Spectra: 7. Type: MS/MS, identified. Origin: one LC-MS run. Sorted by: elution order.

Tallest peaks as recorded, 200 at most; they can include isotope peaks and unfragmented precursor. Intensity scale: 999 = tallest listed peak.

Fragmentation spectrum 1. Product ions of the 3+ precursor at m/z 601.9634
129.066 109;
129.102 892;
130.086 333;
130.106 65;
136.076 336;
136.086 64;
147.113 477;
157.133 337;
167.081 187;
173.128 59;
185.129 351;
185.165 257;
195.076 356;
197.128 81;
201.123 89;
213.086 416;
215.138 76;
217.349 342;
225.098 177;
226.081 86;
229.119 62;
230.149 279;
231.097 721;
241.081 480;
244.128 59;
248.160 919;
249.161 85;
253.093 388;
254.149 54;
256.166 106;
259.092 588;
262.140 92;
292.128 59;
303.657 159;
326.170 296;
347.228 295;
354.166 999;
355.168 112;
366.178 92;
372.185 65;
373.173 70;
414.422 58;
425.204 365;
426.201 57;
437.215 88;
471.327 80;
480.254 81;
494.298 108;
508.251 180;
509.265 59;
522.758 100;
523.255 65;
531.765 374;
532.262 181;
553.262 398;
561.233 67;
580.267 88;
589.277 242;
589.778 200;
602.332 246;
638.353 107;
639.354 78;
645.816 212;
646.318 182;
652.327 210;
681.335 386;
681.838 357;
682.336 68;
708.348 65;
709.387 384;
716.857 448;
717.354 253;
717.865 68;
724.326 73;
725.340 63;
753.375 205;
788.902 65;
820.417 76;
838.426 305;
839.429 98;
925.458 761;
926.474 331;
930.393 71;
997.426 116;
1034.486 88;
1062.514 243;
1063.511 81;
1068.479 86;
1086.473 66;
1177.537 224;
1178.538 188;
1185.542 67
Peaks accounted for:
147.113: y1 +K
248.160: y2 +T
347.228: y3 +V
494.298: y4 +F
638.353: y6 +GS
709.387: y7 +A
838.426: y8 +E
925.458: y9 +S
1062.514: y10 +H
531.765: y10++
1177.537: y11 +D
589.277: y11++
645.816: y12++ +I
681.335: y13++ +A
716.857: y14++ +A
259.092: b2 +EE
129.102: y1-H2O
130.086: y1-NH3
230.149: y2-H2O
820.417: y8-H2O
522.758: y10-H2O++
580.267: y11-H2O++
708.348: y14-NH3++
241.081: b2-H2O
354.166: b3-H2O
425.204: b4-H2O
231.097: a2
129.066: int AG
157.133: int LA-CO
173.128: int VT-CO
185.129: int LA
201.123: int VT
225.098: int HS
229.119: int ID
253.093: int DH
256.166: int LAA
292.128: int GSF
366.178: int IDH
437.215: int AIDH
130.106: y1-H2O isotope
249.161: y2 isotope
355.168: b3-H2O isotope
523.255: y10-H2O++ isotope
532.262: y10++ isotope
589.778: y11++ isotope
639.354: y6 isotope
646.318: y12++ isotope
681.838: y13++ isotope
682.336: y13++ 2nd isotope
717.354: y14++ isotope
839.429: y8 isotope
1063.511: y10 isotope
1178.538: y11 isotope
Match: EELAAIDHSEAGSFVTK, probability 0.99
Explained intensity: 72%; Backbone bonds with an ion: 14 of 16

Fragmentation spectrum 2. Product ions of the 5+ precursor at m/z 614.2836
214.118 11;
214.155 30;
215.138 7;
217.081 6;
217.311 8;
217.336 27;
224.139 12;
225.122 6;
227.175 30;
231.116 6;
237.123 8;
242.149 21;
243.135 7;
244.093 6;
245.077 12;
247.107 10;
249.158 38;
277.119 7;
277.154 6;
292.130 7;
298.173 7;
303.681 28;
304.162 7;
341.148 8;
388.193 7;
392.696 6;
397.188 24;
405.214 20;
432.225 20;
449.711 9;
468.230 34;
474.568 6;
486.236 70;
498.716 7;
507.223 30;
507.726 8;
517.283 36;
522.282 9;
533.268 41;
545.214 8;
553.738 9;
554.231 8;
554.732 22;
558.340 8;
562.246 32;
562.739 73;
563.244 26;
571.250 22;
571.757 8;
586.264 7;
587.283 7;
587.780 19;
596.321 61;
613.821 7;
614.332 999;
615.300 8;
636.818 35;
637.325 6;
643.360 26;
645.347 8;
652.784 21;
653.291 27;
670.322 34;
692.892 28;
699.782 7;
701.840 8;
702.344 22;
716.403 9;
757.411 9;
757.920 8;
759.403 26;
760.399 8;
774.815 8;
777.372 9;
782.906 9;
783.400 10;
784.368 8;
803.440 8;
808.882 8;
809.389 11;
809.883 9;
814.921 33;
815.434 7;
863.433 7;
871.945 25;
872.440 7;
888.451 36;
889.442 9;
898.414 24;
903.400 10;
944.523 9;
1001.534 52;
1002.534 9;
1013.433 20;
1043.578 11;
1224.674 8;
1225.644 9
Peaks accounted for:
304.162: y2 +ER
432.225: y3 +Q
533.268: y4 +T
670.322: y5 +H
784.368: y6 +N
392.696: y6++
898.414: y7 +N
449.711: y7++
1013.433: y8 +D
507.223: y8++
571.250: y9++ +Q
652.784: y10++ +Y
774.815: y12++ +DE
242.149: b2 +QL
405.214: b3 +Y
653.291: y5-NH3
498.716: y8-NH3++
562.246: y9-H2O++
562.739: y9-NH3++
224.139: b2-H2O
225.122: b2-NH3
388.193: b3-NH3
587.283: b9-NH3++
636.818: b10-NH3++
701.840: b11-H2O++
702.344: b11-NH3++
808.882: b13-H2O++
809.389: b13-NH3++
214.155: a2
507.726: y8++ isotope
563.244: y9-NH3++ isotope
571.757: y9++ isotope
637.325: b10-NH3++ isotope
809.883: b13-NH3++ isotope
Match: QLYIDKYHEVMVDEYQDNNHTQER, probability 0.99
Explained intensity: 24%; Backbone bonds with an ion: 12 of 23

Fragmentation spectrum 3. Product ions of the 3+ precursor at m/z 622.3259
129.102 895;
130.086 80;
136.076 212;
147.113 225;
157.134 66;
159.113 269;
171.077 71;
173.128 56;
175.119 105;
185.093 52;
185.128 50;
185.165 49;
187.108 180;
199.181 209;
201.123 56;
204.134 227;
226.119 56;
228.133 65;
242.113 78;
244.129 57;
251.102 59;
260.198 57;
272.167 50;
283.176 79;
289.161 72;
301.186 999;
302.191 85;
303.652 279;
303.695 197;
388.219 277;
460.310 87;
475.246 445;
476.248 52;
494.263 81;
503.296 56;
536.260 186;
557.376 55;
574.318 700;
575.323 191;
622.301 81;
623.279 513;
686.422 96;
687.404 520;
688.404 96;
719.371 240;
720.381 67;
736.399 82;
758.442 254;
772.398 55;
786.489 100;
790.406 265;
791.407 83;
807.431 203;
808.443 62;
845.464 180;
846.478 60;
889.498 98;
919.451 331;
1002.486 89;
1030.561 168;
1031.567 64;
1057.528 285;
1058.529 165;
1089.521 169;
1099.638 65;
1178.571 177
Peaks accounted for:
147.113: y1 +K
204.134: y2 +G
301.186: y3 +P
388.219: y4 +S
475.246: y5 +S
574.318: y6 +V
687.404: y7 +I
758.442: y8 +A
845.464: y9 +S
503.296: b4
719.371: b6 +TD
790.406: b7 +A
919.451: b8 +E
1178.571: b11 +TSA
129.102: y1-H2O
130.086: y1-NH3
187.108: y2-NH3
283.176: y3-H2O
772.398: b7-H2O
1002.486: b9-H2O
1089.521: b10-H2O
157.134: int AI-CO
185.093: int SP
185.128: int AI
228.133: int NL
242.113: int SPG
476.248: int FNLT
302.191: y3 isotope
575.323: y6 isotope
688.404: y7 isotope
791.407: b7 isotope
Match: KFNLTDAETSAIVSSPGK, probability 0.99
Explained intensity: 62%; Backbone bonds with an ion: 13 of 17

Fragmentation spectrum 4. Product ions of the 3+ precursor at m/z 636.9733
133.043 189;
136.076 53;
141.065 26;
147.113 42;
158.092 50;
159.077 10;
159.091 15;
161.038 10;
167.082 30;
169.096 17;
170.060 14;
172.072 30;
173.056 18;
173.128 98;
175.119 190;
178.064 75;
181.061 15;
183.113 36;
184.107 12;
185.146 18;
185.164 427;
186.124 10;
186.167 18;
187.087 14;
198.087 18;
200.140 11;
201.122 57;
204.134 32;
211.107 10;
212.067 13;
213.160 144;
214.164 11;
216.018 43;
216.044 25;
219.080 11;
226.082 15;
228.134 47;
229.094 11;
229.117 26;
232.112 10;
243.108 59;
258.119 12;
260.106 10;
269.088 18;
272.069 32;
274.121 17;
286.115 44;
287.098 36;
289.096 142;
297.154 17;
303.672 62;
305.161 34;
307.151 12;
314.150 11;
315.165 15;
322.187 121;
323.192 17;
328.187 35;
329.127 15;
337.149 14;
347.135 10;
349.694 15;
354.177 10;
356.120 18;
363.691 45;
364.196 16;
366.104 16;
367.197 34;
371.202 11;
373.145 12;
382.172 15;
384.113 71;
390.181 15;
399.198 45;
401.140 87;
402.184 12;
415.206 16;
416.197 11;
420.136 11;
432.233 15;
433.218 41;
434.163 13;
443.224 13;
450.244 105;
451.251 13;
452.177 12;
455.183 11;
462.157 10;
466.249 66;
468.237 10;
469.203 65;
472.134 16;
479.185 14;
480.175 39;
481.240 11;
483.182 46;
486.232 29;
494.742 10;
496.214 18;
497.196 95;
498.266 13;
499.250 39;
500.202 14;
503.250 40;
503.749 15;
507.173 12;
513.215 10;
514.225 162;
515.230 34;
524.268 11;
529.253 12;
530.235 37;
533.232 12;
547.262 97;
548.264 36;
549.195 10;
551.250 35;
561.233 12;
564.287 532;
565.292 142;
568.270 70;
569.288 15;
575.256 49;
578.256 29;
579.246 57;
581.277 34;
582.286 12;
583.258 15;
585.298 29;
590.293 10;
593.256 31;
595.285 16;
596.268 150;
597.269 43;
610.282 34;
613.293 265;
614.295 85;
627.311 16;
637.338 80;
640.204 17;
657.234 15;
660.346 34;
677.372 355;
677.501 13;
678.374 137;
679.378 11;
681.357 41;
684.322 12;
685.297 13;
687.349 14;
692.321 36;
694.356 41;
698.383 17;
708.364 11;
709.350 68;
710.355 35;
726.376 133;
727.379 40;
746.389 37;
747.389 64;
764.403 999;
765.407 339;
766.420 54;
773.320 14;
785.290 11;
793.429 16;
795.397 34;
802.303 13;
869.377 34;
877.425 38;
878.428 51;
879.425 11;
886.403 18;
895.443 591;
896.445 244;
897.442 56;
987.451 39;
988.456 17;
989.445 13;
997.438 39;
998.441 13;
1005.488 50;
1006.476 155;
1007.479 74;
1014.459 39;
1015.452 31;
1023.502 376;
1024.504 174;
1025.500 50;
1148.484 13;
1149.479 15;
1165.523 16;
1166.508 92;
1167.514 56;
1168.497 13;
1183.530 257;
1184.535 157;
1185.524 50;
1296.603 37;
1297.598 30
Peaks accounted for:
175.119: y1 +R
322.187: y2 +F
450.244: y3 +Q
564.287: y4 +N
677.372: y5 +L
764.403: y6 +S
895.443: y7 +M
1023.502: y8 +Q
1183.530: y9 +C[Carbamidomethyl]
213.160: b2 +IV
328.187: b3 +D
499.250: b5 +GN
613.293: b6 +N
726.376: b7 +L
886.403: b8 +C[Carbamidomethyl]
1014.459: b9 +Q
158.092: y1-NH3
305.161: y2-NH3
432.233: y3-H2O
433.218: y3-NH3
547.262: y4-NH3
660.346: y5-NH3
746.389: y6-H2O
877.425: y7-H2O
1005.488: y8-H2O
1006.476: y8-NH3
503.250: y8-H2O++
1165.523: y9-H2O
1166.508: y9-NH3
367.197: b4-H2O
481.240: b5-H2O
595.285: b6-H2O
596.268: b6-NH3
708.364: b7-H2O
709.350: b7-NH3
869.377: b8-NH3
997.438: b9-NH3
185.164: a2
585.298: a6
698.383: a7
172.072: int GN
173.056: int DG
173.128: int SL-CO
183.113: int SL-H2O
200.140: int NL-CO
201.122: int SL
219.080: int MS
228.134: int NL
229.094: int NN
232.112: int QM-CO
243.108: int NQ
260.106: int QM
274.121: int LC[Carbamidomethyl]
286.115: int GNN
287.098: int DGN
289.096: int C[Carbamidomethyl]Q
297.154: int SLN-H2O
315.165: int SLN
329.127: int QMS-H2O
347.135: int QMS
399.198: int GNNL
401.140: int DGNN
420.136: int C[Carbamidomethyl]QM
443.224: int SLNQ
133.043: immonium C(cam)
186.167: a2 isotope
214.164: b2 isotope
323.192: y2 isotope
451.251: y3 isotope
503.749: y8-H2O++ isotope
548.264: y4-NH3 isotope
565.292: y4 isotope
597.269: b6-NH3 isotope
614.295: b6 isotope
678.374: y5 isotope
679.378: y5 2nd isotope
710.355: b7-NH3 isotope
727.379: b7 isotope
765.407: y6 isotope
896.445: y7 isotope
897.442: y7 2nd isotope
998.441: b9-NH3 isotope
1007.479: y8-NH3 isotope
1024.504: y8 isotope
1025.500: y8 2nd isotope
1167.514: y9-NH3 isotope
1184.535: y9 isotope
Match: IVDGNNLC[Carbamidomethyl]QMSLNQFR, probability 0.99
Explained intensity: 74%; Backbone bonds with an ion: 13 of 15

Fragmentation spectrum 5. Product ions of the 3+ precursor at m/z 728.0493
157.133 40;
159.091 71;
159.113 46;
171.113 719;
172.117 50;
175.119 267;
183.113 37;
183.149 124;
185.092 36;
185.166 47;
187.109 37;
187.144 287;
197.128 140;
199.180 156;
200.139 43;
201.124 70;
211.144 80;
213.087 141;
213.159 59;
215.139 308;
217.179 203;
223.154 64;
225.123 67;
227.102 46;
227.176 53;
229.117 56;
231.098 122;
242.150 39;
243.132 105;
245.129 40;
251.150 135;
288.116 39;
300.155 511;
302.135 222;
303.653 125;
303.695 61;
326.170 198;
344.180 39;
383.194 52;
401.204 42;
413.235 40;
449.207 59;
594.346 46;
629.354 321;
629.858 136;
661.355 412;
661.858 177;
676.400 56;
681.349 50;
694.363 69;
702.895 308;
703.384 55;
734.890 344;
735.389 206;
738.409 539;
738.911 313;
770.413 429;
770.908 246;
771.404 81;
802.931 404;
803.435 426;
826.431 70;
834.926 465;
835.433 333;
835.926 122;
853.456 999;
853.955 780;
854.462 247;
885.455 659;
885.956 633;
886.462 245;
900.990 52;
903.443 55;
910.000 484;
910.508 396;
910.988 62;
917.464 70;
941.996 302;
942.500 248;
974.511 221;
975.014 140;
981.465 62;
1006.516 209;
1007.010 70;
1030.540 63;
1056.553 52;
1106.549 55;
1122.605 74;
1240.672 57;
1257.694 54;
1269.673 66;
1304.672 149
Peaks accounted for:
175.119: y1 +R
661.355: y11++
734.890: y12++ +F
770.413: y13++ +A
834.926: y14++ +E
885.455: y15++ +T
941.996: y16++ +L
1006.516: y17++ +E
171.113: b2 +GI
300.155: b3 +E
413.235: b4 +L
981.465: y8-NH3
1304.672: y11-NH3
629.354: y11-CH4SO++
702.895: y12-CH4SO++
738.409: y13-CH4SO++
802.931: y14-CH4SO++
853.456: y15-CH4SO++
910.000: y16-CH4SO++
974.511: y17-CH4SO++
302.135: int TEA
326.170: int ELT-H2O
344.180: int ELT
172.117: b2 isotope
629.858: y11-CH4SO++ isotope
661.858: y11++ isotope
735.389: y12++ isotope
738.911: y13-CH4SO++ isotope
770.908: y13++ isotope
771.404: y13++ 2nd isotope
803.435: y14-CH4SO++ isotope
835.433: y14++ isotope
853.955: y15-CH4SO++ isotope
854.462: y15-CH4SO++ 2nd isotope
885.956: y15++ isotope
886.462: y15++ 2nd isotope
910.508: y16-CH4SO++ isotope
942.500: y16++ isotope
975.014: y17-CH4SO++ isotope
1007.010: y17++ isotope
Match: GIELTEAFPIISYAQAM[Oxidation]RR, probability 0.90
Explained intensity: 76%; Backbone bonds with an ion: 8 of 18

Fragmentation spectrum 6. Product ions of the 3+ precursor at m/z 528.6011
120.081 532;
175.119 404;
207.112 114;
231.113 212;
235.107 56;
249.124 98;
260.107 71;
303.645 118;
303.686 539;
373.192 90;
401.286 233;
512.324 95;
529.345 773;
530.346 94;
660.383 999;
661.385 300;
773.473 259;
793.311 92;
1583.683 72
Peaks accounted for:
175.119: y1 +R
401.286: y3 +LI
660.383: y5 +MQ
773.473: y6 +L
512.324: y4-NH3
793.311: b7-H2O
249.124: a2
207.112: int FS-CO
235.107: int FS
260.107: int MQ
373.192: int LMQ
120.081: immonium F
661.385: y5 isotope
Match: EFSFDNALMQLIR, probability 0.90
Explained intensity: 65%; Backbone bonds with an ion: 4 of 12

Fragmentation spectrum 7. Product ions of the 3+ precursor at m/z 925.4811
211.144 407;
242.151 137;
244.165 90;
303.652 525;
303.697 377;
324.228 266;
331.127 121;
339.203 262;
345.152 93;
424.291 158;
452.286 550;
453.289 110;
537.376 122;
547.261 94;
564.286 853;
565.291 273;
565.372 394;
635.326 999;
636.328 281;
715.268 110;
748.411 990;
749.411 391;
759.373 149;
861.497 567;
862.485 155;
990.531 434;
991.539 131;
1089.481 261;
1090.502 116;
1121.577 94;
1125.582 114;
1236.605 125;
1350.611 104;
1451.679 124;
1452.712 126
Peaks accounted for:
564.286: y5
635.326: y6 +A
748.411: y7 +I
861.497: y8 +I
990.531: y9 +E
1121.577: y10 +M
1236.605: y11 +D
242.151: b3 +AGI
339.203: b4 +P
452.286: b5 +I
565.372: b6 +L
547.261: y5-NH3
424.291: a5
537.376: a6
211.144: int IP
324.228: int IPI
331.127: int ESN
453.289: b5 isotope
565.291: y5 isotope
636.328: y6 isotope
749.411: y7 isotope
991.539: y9 isotope
Match: AGIPILPFAESNITNDMEIIAGNAFR, probability 0.90
Explained intensity: 77%; Backbone bonds with an ion: 11 of 25

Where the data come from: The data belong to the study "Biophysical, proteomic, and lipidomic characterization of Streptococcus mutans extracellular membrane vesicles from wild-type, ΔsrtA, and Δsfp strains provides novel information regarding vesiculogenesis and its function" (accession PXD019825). Species of origin: Streptococcus mutans serotype C. Sample conditions: material: cytoplasmic membrane; medium: Terleckyj defined medium; genotype: wild type. Peptides were produced with trypsin as the protease. Spectrometer: Q Exactive HF.